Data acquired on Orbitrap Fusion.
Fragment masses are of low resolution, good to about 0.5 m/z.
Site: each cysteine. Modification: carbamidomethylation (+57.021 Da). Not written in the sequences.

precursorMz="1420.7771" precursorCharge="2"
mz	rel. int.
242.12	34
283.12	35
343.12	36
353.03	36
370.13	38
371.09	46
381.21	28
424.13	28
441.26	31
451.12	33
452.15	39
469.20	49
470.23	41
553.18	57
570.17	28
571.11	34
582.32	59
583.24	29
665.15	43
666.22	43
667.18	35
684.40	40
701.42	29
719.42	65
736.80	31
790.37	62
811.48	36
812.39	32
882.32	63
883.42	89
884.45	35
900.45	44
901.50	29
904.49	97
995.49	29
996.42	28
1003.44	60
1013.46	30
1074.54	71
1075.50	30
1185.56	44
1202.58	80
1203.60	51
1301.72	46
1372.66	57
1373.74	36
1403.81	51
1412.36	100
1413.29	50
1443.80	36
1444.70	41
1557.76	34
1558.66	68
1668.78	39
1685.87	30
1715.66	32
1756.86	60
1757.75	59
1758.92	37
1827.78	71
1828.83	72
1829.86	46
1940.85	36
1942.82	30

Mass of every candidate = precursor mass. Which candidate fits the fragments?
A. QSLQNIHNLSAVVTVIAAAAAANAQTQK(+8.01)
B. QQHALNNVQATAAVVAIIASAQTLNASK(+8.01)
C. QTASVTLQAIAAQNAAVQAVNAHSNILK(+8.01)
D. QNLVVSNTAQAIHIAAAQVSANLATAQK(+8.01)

Answer: C

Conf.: firm, 99%
Assigned peaks: y3 381.21, y5 582.32, y6 719.42, y7 790.37, y8 904.49, y9 1003.44, y10 1074.54, y11 1202.58, y12 1301.72, y13 1372.66, y14 1443.80, y15 1557.76, y16 1685.87, y17 1756.86, y18 1827.78, y19 1940.85, b9 900.45, b10 1013.46, b3-H2O 283.12, b4-H2O 370.13, b4-NH3 371.09, b5-H2O 469.20, b6-H2O 570.17, b9-H2O 882.32, b10-H2O 995.49, b7 or y6-H2O 701.42, y5 13C 583.24, b9 13C 901.50, y10 13C 1075.50, y11 13C 1203.60, y13 13C 1373.74, y14 13C 1444.70, y17 13C 1757.75, y18 13C 1828.83